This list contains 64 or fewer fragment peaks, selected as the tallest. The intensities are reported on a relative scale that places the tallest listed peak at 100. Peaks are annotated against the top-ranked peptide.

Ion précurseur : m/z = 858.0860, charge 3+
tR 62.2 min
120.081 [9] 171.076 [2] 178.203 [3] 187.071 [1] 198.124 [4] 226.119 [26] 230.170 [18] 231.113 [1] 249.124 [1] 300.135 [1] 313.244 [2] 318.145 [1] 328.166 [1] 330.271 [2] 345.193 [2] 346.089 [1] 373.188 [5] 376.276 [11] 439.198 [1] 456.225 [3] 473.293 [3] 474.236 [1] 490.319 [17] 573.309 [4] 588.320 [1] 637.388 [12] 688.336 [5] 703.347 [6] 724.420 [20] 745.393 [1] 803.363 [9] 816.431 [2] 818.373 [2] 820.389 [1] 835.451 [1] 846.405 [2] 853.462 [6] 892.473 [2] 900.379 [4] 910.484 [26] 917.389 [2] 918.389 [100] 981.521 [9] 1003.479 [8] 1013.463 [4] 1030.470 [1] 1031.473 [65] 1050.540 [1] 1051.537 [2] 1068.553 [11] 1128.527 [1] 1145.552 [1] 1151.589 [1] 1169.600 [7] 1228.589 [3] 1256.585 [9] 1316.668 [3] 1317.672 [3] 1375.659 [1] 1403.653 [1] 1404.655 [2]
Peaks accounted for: {"376.276": "y1 +K[TMT6plex]", "490.319": "y2 +N", "637.388": "y3 +F", "724.420": "y4 +S", "853.462": "y5 +E", "910.484": "y6 +G", "981.521": "y7 +A", "1068.553": "y8 +S", "1169.600": "y9 +T", "1316.668": "y10 +F", "573.309": "b2 +[TMT6plex]-DK[Succinyl]", "688.336": "b3 +D", "803.363": "b4 +D", "918.389": "b5 +D", "1031.473": "b6 +L", "1128.527": "b7 +P", "1256.585": "b8 +Q", "1403.653": "b9 +F", "473.293": "y2-NH3", "835.451": "y5-H2O", "892.473": "y6-H2O", "1050.540": "y8-H2O", "1151.589": "y9-H2O", "900.379": "b5-H2O", "1013.463": "b6-H2O", "1003.479": "a6", "1228.589": "a8", "1375.659": "a9", "187.071": "int. GE", "198.124": "int. PQ-CO", "226.119": "int. PQ", "231.113": "int. FT-H2O", "249.124": "int. FT", "346.089": "int. DDD", "373.188": "int. PQF", "474.236": "int. PQFT", "120.081": "F immonium", "230.170": "whole tag", "1051.537": "y8-H2O M+1", "1317.672": "y10 M+1", "1404.655": "b9 M+1"}
Best hit: [TMT6plex]-DK[Succinyl]DDDLPQFTSAGESFNK[TMT6plex]
Probability correct: 90%
Modified residues: a TMT 6/10/11-plex tag on the N-terminus, succinylation on K2 and a TMT 6/10/11-plex tag on K18
Chemical formula: C106[13C]8H172N24[15N]2O41
Mass error: -0.8 ppm
Matched intensity: 92%
Backbone bonds with an ion: 16 of 17
From protein: Cytosol aminopeptidase (Lap3, Q9CPY7)
Protein positions: 44-61
Organism: Mus musculus
Precursor neutral mass: 2571.236 Da
Order not fixed by the main ion series: D1-K2

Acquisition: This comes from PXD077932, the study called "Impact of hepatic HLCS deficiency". The sample analysed here came from Mus musculus. Sample details: run type: fraction series; material: liver; genotype: Hlcs floxed; time: 24 h fasted; tmt mix: eGFP-injected control and iCre-injected Hlcs liver knockout; fraction: 19. Digestion was done with trypsin. Instrument and fragmentation method: Orbitrap Fusion Lumos, HCD.